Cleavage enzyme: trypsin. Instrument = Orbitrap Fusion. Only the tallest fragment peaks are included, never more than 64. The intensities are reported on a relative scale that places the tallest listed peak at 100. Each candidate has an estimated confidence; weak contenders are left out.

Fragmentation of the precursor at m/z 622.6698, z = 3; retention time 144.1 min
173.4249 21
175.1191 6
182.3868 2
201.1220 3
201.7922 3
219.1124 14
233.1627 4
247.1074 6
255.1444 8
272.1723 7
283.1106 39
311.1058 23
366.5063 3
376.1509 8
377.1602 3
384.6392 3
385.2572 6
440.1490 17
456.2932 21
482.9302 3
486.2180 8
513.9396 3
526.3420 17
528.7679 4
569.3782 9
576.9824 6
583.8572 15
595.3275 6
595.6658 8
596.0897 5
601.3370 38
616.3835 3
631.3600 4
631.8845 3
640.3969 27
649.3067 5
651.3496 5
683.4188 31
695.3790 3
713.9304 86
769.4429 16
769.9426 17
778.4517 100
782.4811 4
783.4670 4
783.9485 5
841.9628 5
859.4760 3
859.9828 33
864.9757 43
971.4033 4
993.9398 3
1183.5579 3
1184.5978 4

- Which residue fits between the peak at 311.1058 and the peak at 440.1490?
  That is a gap of 129.0432, so it matches glutamate (E) (residue mass 129.0426).

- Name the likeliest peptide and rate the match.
  * M[+15.9949]YEFLDRLVNLALPR (very strong)

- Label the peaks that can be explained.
  175.1191 is y1; 272.1723 is y2; 385.2572 is y3; 456.2932 is y4; 569.3782 is y5; 683.4188 is y6; 782.4811 is y7; 526.3420 is y9++; 583.8572 is y10++; 640.3969 is y11++; 713.9304 is y12++; 778.4517 is y13++; 859.9828 is y14++; 311.1058 is b2; 440.1490 is b3; 486.2180 is b7++; 255.1444 is y2-NH3; 631.8845 is y11-NH3++; 769.4429 is y13-H2O++; 769.9426 is y13-NH3++; 247.1074 is b2-CH4SO; 376.1509 is b3-CH4SO; 283.1106 is a2; 601.3370 is prec-CH4SO+++

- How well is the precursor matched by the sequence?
  Error in ppm: +0.3 (calculated m/z 622.6696).

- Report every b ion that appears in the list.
  b2, b3 and b7.